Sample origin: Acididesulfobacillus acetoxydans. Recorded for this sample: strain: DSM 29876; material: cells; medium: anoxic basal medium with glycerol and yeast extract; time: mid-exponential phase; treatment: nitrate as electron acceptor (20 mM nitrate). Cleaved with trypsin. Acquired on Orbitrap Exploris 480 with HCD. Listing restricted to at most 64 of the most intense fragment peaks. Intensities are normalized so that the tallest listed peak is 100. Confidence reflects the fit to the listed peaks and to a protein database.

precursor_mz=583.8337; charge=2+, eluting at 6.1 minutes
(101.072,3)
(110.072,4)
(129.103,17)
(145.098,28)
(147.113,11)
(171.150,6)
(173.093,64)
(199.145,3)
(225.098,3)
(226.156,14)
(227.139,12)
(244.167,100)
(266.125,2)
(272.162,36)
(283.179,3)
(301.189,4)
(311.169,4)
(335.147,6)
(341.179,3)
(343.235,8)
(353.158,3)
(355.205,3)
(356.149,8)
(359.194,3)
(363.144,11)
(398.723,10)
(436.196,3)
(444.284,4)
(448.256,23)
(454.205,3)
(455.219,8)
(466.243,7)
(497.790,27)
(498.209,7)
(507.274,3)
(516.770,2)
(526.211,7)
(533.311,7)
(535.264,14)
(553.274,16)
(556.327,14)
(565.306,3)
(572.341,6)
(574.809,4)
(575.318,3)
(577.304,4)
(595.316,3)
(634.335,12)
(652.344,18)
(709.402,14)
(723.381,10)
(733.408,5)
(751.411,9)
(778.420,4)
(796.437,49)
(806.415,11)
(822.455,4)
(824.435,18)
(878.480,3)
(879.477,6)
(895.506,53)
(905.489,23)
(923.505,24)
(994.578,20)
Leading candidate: TAVVSHQTVPK
Probability correct: 99%
Modifications: none
Elemental formula: C51H87N15O16
Precursor mass error: +6.3 ppm
Explained intensity: 79%
Bond coverage: 10 of 10
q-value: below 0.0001
Taxon: Acididesulfobacillus acetoxydans
Explained peaks:
101.072 → immonium Q
110.072 → immonium H
129.103 → y1-18
145.098 → a2
147.113 → y1
171.150 → VV-28 internal
173.093 → b2
199.145 → VV internal
225.098 → SH internal
226.156 → y2-18
227.139 → y2-17
244.167 → y2
266.125 → HQ internal
272.162 → b3
335.147 → SHQ-18 internal
343.235 → y3
353.158 → SHQ internal
355.205 → y6^2
398.723 → y7^2
444.284 → y4
448.256 → y8^2
454.205 → SHQT internal
466.243 → HQTV internal
497.790 → y9^2
533.311 → y10^2
572.341 → y5
575.318 → precursor-17^2
709.402 → y6
723.381 → b7
778.420 → y7-18
796.437 → y7
806.415 → b8-18
824.435 → b8
878.480 → y8-17
895.506 → y8
905.489 → b9-18
923.505 → b9
994.578 → y9